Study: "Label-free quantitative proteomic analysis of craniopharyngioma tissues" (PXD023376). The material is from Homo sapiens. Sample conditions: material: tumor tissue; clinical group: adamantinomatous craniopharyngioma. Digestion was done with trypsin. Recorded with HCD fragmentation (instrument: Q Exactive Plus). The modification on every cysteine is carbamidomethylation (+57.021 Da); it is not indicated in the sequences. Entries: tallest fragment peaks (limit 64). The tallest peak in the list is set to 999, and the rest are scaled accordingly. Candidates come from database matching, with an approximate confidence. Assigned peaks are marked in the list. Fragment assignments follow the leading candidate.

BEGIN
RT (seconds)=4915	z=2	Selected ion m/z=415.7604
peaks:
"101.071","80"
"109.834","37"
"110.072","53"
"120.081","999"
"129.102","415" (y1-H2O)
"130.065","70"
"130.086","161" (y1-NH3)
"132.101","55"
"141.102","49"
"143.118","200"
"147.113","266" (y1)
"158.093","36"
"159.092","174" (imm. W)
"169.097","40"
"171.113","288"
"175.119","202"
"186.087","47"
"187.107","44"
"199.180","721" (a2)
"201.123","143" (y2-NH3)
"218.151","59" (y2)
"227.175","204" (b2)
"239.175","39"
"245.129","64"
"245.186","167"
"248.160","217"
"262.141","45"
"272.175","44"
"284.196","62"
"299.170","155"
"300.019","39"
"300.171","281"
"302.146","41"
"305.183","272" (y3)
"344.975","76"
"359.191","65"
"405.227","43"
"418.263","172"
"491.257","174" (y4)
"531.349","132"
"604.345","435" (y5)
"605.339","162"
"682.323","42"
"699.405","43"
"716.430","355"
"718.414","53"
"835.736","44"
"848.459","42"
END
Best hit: LLLWSAK
Confidence: very strong, 99%
Modifications: none
Chemical formula: C41H67N9O9
Monoisotopic mass: 829.5062 Da
Precursor error: +0.1 ppm
Bonds covered: 5 of 6
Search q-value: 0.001
Organism: Homo sapiens
Precursor neutral mass: 829.506 Da